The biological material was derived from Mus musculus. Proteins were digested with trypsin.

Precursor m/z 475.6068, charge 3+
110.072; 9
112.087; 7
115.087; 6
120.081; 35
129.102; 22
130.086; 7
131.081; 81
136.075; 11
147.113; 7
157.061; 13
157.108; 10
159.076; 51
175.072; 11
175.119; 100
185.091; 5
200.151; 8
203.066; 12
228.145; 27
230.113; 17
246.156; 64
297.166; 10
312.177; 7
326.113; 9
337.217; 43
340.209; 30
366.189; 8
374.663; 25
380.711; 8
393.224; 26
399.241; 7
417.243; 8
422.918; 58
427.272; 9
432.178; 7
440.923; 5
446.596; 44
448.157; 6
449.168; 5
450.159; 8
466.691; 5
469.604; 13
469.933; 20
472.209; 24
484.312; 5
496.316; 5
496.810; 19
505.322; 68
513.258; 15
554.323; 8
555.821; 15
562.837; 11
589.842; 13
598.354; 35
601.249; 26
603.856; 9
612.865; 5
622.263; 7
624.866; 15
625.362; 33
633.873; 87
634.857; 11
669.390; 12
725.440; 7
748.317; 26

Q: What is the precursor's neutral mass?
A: 1423.799 Da, found by subtracting 1.00728 from the m/z and multiplying the difference by 3.

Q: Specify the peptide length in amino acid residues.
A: It contains 13 residues.

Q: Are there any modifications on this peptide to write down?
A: None to report.

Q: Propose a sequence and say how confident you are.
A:
1. SAAADKRPTVRPR - very strong

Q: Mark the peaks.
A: 112.087 is immonium R-NH3 | 131.081 is a2 | 157.108 is y1-H2O | 159.076 is b2 | 175.119 is y1 | 230.113 is b3 | 399.241 is y10^3 | 422.918 is y11^3 | 446.596 is y12^3 | 469.604 is precursor-H2O^3 | 469.933 is precursor-NH3^3 | 496.316 is y8-H2O^2 | 496.810 is y8-NH3^2 | 505.322 is y8^2 | 554.323 is y9-NH3^2 | 562.837 is y9^2 | 589.842 is y10-NH3^2 | 598.354 is y10^2 | 624.866 is y11-H2O^2 | 625.362 is y11-NH3^2 | 633.873 is y11^2 | 669.390 is y12^2 | 725.440 is y6